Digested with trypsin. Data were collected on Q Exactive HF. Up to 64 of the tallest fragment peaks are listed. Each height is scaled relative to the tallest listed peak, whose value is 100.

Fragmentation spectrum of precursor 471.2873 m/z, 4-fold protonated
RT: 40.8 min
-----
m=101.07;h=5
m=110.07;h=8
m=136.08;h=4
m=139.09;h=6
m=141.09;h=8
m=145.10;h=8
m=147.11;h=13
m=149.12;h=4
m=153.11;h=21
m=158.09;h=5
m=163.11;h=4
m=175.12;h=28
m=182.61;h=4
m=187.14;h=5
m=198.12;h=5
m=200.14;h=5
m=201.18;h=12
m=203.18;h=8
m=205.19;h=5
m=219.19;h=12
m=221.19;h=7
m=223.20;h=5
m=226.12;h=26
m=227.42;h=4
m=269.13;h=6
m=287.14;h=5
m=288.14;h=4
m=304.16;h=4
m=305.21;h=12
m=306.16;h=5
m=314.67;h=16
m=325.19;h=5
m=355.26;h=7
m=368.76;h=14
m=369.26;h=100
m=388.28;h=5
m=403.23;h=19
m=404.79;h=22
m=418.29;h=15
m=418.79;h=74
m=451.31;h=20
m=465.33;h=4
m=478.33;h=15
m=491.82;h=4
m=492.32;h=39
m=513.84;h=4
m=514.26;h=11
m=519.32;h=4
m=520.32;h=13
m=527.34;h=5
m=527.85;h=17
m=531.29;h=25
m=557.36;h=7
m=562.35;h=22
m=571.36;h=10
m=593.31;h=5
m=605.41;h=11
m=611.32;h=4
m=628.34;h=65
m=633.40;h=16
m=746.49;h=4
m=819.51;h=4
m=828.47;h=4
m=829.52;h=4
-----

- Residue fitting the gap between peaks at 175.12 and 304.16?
  Taking the difference yields 129.04, in agreement with glutamate (E), residue mass 129.04.

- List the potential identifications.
  [iTRAQ8plex]-K[iTRAQ8plex]VFASLPQVER, almost certain

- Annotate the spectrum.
  369.26 [b1++], 418.79 [b2++], 628.34 [y5+], 492.32 [b3++], 175.12 [y1+], 226.12 [int(PQ)], 531.29 [y4+], 562.35 [b5-H2O++], 403.23 [y3+], 527.85 [b4++], 314.67 [y5++], 514.26 [y4-NH3+], 571.36 [b5++], 287.14 [y2-NH3+], 101.07 [imm Q], 198.12 [int(PQ-CO)], 306.16 [y5-NH3++], 158.09 [y1-NH3+], 325.19 [int(PQV)], 611.32 [y5-NH3+], 304.16 [y2+], 828.47 [y7+]

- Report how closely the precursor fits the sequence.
  With a calculated m/z of 471.2897, the error comes to -5.1 ppm.

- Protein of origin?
  WD repeat-containing protein 1 (WDR1, A0A452G069), residues 7 to 17; it is shared, with other genes numbering 1.

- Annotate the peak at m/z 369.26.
  m/z 369.26: b1++, the first residue (K), charge 2+.